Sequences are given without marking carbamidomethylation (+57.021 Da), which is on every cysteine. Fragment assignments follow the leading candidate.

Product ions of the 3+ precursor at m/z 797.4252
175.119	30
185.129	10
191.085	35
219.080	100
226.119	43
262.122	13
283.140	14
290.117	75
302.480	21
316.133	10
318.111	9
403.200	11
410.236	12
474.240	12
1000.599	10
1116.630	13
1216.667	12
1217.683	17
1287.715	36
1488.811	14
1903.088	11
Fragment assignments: 175.119 y_1, 185.129 internal AL, 191.085 a_2, 219.080 b_2, 226.119 b_3-CH4SO, 262.122 a_3, 283.140 internal PQG, 290.117 b_3, 403.200 b_4, 474.240 b_5, 1000.599 y_8, 1216.667 y_10, 1287.715 y_11
Putative IDs:
#1 M(ox)AALAPQGFSLATDVAEWLVKR - strong
Elemental formula: C108H172N28O31S; Mass error: +3.1 ppm; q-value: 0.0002; Order not fixed by the main ion series: M1-A2, P6-L11, T13-D14, V15-K21

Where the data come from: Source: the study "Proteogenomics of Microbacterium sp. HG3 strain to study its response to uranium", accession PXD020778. The sample comes from Microbacterium sp. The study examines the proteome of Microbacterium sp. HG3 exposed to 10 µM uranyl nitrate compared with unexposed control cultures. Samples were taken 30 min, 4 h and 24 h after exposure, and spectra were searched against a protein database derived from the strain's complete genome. enzyme=trypsin. MS/MS acquired on Q Exactive HF.